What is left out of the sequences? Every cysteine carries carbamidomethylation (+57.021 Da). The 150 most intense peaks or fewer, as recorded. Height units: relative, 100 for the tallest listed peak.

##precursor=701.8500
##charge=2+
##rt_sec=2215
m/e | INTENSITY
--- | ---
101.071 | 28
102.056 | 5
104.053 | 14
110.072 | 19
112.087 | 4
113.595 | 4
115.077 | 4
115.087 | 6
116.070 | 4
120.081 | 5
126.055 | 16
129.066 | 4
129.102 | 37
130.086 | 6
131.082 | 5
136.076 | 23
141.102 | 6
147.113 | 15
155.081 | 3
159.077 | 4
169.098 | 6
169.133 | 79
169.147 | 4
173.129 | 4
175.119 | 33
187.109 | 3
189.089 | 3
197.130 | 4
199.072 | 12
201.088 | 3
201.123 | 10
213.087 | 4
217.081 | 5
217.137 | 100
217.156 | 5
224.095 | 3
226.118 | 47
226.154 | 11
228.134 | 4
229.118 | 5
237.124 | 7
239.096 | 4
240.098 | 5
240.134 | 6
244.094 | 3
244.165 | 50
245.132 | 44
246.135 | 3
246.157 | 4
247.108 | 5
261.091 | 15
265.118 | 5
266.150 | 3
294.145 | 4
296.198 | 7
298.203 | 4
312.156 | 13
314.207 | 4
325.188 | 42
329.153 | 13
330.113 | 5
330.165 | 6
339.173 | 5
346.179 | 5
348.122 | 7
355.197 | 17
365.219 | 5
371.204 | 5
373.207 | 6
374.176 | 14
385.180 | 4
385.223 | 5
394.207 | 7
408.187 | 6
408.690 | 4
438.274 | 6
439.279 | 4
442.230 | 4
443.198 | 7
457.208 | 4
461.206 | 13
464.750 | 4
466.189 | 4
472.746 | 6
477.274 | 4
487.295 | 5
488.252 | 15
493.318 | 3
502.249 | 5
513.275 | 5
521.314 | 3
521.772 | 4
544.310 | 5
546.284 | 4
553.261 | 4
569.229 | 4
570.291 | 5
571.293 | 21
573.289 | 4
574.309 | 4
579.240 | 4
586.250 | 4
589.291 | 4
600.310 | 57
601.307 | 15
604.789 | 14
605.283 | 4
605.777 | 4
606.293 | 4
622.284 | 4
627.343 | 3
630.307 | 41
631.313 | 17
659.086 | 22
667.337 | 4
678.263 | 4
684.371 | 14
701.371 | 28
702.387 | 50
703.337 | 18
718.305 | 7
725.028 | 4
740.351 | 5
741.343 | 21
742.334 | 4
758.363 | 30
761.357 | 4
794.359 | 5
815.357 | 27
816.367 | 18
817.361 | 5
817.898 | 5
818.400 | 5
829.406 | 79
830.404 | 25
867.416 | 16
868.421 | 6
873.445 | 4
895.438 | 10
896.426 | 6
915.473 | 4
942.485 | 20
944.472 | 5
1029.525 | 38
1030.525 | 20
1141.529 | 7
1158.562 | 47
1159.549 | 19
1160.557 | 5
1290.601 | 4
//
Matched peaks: 101.07 -> imm Q | 102.06 -> imm E | 104.05 -> imm M | 129.07 -> GA internal | 129.10 -> y(1)-H2O | 130.09 -> y(1)-NH3 | 147.11 -> y(1) | 173.13 -> SL-CO internal | 189.09 -> ES-CO internal | 199.07 -> ES-H2O internal | 201.09 -> AE internal | 201.12 -> SL internal | 217.08 -> ES internal | 217.14 -> a(2) | 226.15 -> y(2)-H2O | 244.17 -> y(2) | 245.13 -> b(2) | 246.14 -> b(2)+i | 261.09 -> ME internal | 312.16 -> ESL-H2O internal | 330.11 -> MES-H2O internal | 330.17 -> ESL internal | 346.18 -> a(3) | 348.12 -> MES internal | 355.20 -> y(3)-H2O | 373.21 -> y(3) | 374.18 -> b(3) | 443.20 -> b(4)-H2O | 461.21 -> b(4) | 502.25 -> y(4) | 573.29 -> y(5) | 630.31 -> y(6) | 631.31 -> y(6)+i | 740.35 -> y(7)-H2O | 741.34 -> y(7)-NH3 | 758.36 -> y(7) | 829.41 -> y(8) | 830.40 -> y(8)+i | 942.49 -> y(9) | 1029.53 -> y(10) | 1030.53 -> y(10)+i | 1141.53 -> b(11)-H2O | 1158.56 -> y(11)
Rank 1: LMESLAQGAEEPK
Confidence: 0.99
Elemental formula: C59H99N15O22S | Monoisotopic mass: 1401.6810 Da | Precursor error: +3.2 ppm | Intensity explained: 45% | Backbone bonds with an ion: 11 of 12 | Source protein: Mitogen-activated protein kinase kinase kinase 5 (MAP3K5, Q99683) | Protein positions: 1069-1081 | Protein's organism: Homo sapiens

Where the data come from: The analysed material came from Homo sapiens. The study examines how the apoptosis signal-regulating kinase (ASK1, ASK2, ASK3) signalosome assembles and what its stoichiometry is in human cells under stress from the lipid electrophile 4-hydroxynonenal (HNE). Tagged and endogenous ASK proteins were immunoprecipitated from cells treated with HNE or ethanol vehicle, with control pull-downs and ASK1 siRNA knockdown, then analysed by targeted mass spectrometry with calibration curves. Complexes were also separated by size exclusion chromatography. Recorded for this sample: tag: HA. Fragmentation = HCD.